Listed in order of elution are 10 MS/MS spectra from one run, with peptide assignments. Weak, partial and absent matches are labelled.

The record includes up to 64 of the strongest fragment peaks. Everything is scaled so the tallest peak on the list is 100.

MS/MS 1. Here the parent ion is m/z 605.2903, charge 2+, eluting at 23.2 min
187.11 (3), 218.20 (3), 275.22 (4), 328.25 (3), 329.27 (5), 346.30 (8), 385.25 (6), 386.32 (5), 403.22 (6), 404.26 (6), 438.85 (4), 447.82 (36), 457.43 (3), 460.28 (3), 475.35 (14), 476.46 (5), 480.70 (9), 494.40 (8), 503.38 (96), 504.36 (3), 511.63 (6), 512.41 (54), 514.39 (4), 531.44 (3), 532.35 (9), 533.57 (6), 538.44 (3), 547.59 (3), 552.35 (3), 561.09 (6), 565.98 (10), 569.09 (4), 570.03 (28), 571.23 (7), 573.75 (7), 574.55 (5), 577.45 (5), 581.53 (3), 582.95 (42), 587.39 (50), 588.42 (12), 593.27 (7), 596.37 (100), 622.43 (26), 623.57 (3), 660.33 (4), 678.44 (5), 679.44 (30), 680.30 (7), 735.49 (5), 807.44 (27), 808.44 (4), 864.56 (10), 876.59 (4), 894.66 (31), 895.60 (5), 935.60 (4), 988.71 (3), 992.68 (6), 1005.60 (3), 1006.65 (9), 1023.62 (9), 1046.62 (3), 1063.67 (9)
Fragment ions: y2 +AK (218.20) | y3 +Q (346.30) | y4 +E (475.35) | y5 +F (622.43) | y6 +K(cam) (807.44) | y7 +S (894.66) | y7²⁺ (447.82) | y8 +E (1023.62) | y8²⁺ (512.41) | y9²⁺ +D (570.03) | b2 +AD (187.11) | b4 +ES (403.22) | b6 +K(cam)F (735.49) | b7 +E (864.56) | b8 +Q (992.68) | b9 +A (1063.67) | b9²⁺ (532.35) | y3-H2O (328.25) | y3-NH3 (329.27) | y4-H2O (457.43) | y7-H2O (876.59) | y8-H2O (1005.60) | y8-NH3 (1006.65) | y8-H2O²⁺ (503.38) | b4-H2O (385.25) | b9-NH3 (1046.62) | parent-H2O²⁺ (596.37) | y4 13C (476.46) | y5 13C (623.57) | y6 13C (808.44) | y7 13C (895.60)
Hits:
* ADESK(cam)FEQAK, 60%
* ADESKFE(cam)QAK, 10%

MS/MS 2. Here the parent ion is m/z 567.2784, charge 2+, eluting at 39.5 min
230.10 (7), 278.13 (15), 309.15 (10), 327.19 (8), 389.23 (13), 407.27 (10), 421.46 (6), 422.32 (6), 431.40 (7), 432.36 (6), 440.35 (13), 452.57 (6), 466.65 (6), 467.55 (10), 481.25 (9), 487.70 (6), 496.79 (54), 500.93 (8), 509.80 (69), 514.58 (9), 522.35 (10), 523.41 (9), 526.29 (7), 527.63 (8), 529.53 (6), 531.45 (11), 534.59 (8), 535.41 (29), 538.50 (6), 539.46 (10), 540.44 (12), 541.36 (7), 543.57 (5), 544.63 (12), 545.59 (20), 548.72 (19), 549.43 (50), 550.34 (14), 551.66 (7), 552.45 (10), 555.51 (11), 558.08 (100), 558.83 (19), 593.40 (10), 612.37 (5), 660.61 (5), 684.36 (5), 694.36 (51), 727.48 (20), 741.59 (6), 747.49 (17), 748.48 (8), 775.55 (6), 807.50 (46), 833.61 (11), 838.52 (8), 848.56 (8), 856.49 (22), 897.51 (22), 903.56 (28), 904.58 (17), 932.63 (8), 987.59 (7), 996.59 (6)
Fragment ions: y2 +MK (278.13) | y3 +E (407.27) | y4 +D (522.35) | y5 +A (593.40) | y6 +T (694.36) | y7 +L (807.50) | y9²⁺ +GK (496.79) | b3 +(+26)-DGK (327.19) | b4 +L (440.35) | b5 +T (541.36) | b6 +A (612.37) | b7 +D (727.48) | b8 +E (856.49) | b9 +M (987.59) | y3-H2O (389.23) | b3-H2O (309.15) | b4-H2O (422.32) | b8-H2O (838.52) | parent-H2O²⁺ (558.08)
Hits:
* (+26)-DGKLTADEMK, 75%

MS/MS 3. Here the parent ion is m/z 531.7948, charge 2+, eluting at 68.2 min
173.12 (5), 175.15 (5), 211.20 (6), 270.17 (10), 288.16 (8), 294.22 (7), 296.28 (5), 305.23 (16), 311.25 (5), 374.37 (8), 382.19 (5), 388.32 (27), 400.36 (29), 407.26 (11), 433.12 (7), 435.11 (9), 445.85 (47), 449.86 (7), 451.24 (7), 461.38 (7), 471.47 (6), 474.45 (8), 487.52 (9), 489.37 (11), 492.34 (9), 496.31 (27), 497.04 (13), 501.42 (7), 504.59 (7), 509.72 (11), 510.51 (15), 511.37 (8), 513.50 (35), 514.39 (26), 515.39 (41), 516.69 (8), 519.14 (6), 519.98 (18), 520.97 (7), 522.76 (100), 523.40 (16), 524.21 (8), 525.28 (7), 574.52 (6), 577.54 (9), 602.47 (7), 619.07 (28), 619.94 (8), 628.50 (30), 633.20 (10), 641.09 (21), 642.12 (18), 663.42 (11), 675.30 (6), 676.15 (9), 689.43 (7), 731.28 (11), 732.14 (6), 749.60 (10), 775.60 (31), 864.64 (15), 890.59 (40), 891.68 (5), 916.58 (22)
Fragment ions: no ion series assigned
Hits: unidentified

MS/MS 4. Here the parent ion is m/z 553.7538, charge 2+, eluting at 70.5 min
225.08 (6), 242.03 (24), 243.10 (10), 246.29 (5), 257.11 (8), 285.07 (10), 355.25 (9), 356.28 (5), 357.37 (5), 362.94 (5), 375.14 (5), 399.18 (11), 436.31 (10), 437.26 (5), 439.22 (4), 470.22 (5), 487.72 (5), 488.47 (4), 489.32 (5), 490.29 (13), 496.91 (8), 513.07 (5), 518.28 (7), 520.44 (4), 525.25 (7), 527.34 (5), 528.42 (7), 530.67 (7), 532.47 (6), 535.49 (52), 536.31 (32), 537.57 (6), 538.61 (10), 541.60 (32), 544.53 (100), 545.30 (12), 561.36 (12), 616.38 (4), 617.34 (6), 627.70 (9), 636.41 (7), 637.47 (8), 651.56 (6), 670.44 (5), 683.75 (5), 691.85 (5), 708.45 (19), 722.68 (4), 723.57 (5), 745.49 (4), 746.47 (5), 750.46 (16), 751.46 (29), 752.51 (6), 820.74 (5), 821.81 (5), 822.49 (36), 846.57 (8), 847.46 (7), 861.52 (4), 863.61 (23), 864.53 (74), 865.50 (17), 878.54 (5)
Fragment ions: y2 +VK (246.29) | y4 +DE (490.29) | y5 +A (561.36) | y6 +F (708.45) | y7 +N (822.49) | b2 +(+26)-EE (285.07) | b3 +N (399.18) | b5 +FA (617.34) | b7 +DE (861.52) | a2 (257.11) | a4 (518.28) | parent-H2O²⁺ (544.53)
Hits:
* (+26)-EENFADEVK, 80%

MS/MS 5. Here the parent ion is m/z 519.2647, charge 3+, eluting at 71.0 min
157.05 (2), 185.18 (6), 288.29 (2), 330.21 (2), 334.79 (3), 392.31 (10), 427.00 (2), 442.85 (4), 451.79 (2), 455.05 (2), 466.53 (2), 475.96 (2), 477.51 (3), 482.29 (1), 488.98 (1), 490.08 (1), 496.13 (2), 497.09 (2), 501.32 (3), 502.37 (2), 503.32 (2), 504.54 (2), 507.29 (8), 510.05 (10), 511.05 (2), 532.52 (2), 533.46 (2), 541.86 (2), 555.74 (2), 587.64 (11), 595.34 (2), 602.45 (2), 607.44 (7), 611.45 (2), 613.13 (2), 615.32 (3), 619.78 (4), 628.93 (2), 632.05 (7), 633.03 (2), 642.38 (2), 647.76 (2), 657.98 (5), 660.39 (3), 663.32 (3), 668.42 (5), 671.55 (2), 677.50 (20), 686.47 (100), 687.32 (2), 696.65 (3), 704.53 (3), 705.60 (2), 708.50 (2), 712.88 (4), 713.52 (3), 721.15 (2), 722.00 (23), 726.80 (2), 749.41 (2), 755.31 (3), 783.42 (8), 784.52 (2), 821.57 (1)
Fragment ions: y5 (611.45) | y6 +G (668.42) | y7 +N(deam) (783.42) | y7²⁺ (392.31) | y9²⁺ +GL (477.51) | y10²⁺ +E (541.86) | y11²⁺ +M (607.44) | y12²⁺ +T (657.98) | y13²⁺ +G (686.47) | y14²⁺ +A (722.00) | b2 +LA (185.18) | b7 (660.39) | y13-H2O²⁺ (677.50) | y7 13C (784.52)
Hits:
* LAGTMEGLN(deam)GDVIHK, 99%
Theoretical neutral mass: 1554.7712 Da
Error: +0.7 ppm
Matched intensity: 59%
Bonds covered: 10 of 14
Source protein: S-ribosylhomocysteine lyase (luxS, A6QIX8)
Residues: 23-37

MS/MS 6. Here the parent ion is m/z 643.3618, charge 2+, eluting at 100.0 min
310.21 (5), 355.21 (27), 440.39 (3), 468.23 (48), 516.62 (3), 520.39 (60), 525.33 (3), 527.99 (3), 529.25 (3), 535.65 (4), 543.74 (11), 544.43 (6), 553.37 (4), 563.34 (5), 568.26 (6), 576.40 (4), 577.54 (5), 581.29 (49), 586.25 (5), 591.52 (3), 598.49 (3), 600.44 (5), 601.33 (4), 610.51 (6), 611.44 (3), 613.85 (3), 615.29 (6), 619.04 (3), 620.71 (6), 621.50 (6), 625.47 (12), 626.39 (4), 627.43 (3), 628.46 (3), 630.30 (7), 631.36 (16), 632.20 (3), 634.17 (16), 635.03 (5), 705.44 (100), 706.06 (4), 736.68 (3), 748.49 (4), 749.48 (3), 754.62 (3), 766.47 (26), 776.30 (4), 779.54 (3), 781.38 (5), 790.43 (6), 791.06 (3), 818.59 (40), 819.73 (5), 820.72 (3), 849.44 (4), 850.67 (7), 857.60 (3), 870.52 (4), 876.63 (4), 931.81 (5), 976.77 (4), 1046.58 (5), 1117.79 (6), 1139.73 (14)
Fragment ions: y2 +YK (310.21) | y4 +PL (520.39) | y6 +GQ (705.44) | y7 +L (818.59) | y9 +DL (1046.58) | y10 +A (1117.79) | b4 (355.21) | b5 +L (468.23) | b6 +L (581.29) | b8 +GQ (766.47) | b10 +PL (976.77) | b11 +Y (1139.73) | y5-NH3 (631.36) | b6-H2O (563.34) | b8-H2O (748.49) | a5 (440.39) | parent-H2O²⁺ (634.17) | y5-NH3 13C (632.20) | y7 13C (819.73)
Hits:
* (+26)-AAADLLGQPLYK, 90%
Theoretical neutral mass: 1284.7078 Da
Error: +1.0 ppm
Matched intensity: 68%
Bonds covered: 8 of 11
Source protein: Enolase (eno, A6QF85)
Residues: 123-134

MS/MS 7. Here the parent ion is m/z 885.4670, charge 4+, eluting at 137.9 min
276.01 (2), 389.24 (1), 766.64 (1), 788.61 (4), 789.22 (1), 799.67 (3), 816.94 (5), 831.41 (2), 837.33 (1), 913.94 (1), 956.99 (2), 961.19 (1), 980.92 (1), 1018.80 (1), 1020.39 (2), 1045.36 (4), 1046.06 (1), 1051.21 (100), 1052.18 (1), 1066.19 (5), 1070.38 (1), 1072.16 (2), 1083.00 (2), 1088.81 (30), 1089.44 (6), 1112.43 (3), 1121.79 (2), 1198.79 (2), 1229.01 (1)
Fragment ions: y21²⁺ (1066.19) | y23³⁺ +HQ (799.67) | y30³⁺ (1051.21) | y31³⁺ +L (1088.81) | y32³⁺ +A (1112.43) | b2 +(cam)-FA (276.01)
Hits:
* (cam)-FALPNAEVMIHQPLGGAQGQATEIEIAANHILK, 35%

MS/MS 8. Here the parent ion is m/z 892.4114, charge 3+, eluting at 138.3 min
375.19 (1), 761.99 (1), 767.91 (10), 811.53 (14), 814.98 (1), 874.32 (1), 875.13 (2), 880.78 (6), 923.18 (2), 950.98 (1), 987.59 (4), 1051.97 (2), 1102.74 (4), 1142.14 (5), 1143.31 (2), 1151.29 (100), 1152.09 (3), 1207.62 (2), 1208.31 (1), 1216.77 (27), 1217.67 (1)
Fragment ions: y17²⁺ (987.59) | y19²⁺ +TE (1102.74) | y20²⁺ +P (1151.29) | y20³⁺ (767.91) | y21²⁺ +M (1216.77) | y21³⁺ (811.53) | y20-H2O²⁺ (1142.14)
Hits:
* DQMPTEEEQFEAYK(+8)EVLEAMGGK(+8), 90%
Theoretical neutral mass: 2674.2113 Da
Error: +0.4 ppm
Matched intensity: 86%
Bonds covered: 4 of 22
Source protein: Phosphoenolpyruvate-protein phosphotransferase (ptsI, P51183)
Residues: 307-329

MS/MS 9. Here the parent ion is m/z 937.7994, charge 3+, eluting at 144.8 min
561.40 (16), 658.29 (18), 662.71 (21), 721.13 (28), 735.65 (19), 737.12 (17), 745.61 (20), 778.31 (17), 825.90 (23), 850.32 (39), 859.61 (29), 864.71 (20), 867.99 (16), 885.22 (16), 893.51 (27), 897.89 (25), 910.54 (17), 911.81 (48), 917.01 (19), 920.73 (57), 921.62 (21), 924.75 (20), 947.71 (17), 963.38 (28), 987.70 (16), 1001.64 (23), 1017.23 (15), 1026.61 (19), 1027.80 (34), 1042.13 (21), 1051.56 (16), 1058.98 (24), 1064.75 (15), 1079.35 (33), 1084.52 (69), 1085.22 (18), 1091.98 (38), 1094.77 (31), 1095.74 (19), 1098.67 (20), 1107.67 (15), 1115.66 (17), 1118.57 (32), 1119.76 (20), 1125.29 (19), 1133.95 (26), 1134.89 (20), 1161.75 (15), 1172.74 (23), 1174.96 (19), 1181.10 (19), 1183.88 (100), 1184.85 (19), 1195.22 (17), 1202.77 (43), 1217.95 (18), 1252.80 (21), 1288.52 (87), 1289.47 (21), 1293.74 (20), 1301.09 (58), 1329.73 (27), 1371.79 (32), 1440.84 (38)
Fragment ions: y9 (947.71) | y10 +F (1094.77) | y12 +NY (1371.79) | y15²⁺ +NNV (850.32) | y17²⁺ +LL (963.38) | y18²⁺ +E (1027.80) | y19²⁺ +Q (1091.98) | b13 (1440.84) | b13²⁺ (721.13) | b14²⁺ +N (778.31) | b15²⁺ +Y (859.61) | b21²⁺ (1183.88) | b23²⁺ +YA (1301.09) | b20-H2O²⁺ (1125.29) | y10 13C (1095.74)
Hits:
* ATEEQAQELLNNVNYFGTMLVYAGK(+8), 60%

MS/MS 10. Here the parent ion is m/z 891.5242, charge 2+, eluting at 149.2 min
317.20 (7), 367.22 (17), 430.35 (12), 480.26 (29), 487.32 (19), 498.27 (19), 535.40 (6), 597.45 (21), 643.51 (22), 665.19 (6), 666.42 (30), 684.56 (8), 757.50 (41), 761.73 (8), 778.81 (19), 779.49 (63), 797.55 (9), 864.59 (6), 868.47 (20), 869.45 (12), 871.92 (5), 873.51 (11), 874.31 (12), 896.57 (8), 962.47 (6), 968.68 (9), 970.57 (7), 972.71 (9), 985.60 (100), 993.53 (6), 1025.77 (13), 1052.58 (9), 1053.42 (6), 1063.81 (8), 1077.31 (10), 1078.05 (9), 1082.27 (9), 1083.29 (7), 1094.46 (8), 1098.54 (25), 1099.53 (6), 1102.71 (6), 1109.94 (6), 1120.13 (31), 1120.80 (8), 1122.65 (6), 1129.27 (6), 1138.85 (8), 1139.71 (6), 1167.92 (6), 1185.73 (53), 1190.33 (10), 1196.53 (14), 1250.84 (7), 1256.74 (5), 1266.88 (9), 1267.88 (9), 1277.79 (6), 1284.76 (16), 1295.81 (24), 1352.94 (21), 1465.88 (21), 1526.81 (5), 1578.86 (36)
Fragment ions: y3 +LGK (317.20) | y4 +L (430.35) | y5 +G (487.32) | y7 +GV (643.51) | y8 +N (757.50) | y10 +VE (985.60) | y12 +SI (1185.73) | y13 +V (1284.76) | b5 (498.27) | b6 +V (597.45) | b7 +S (684.56) | b8 +I (797.55) | b9 +V (896.57) | b10 +E (1025.77) | b11 +N (1139.71) | b13 +GV (1295.81) | b15 +GL (1465.88) | b16 +L (1578.86) | y10-NH3 (968.68) | y13-H2O (1266.88) | b4-H2O (367.22) | b5-H2O (480.26) | b7-H2O (666.42) | b8-H2O (779.49) | b11-NH3 (1122.65) | b13-H2O (1277.79)
Hits:
* (+26)-LGTSIVSIVENGVGLLGK, 90%
Theoretical neutral mass: 1781.0299 Da
Error: +2.2 ppm
Matched intensity: 62%
Bonds covered: 11 of 17
Source protein: Phenol-soluble modulin beta 1 (NWMN_1084, A0A0H3KCA8)
Residues: 23-40

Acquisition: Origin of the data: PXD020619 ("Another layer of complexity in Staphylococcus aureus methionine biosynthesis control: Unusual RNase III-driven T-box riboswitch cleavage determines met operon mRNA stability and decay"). Sampled organism(s): Staphylococcus aureus subsp. aureus str. Newman. Digestion of the proteins employed trypsin. Fragmented using CID. Fragment masses are of low resolution, good to about 0.5 m/z.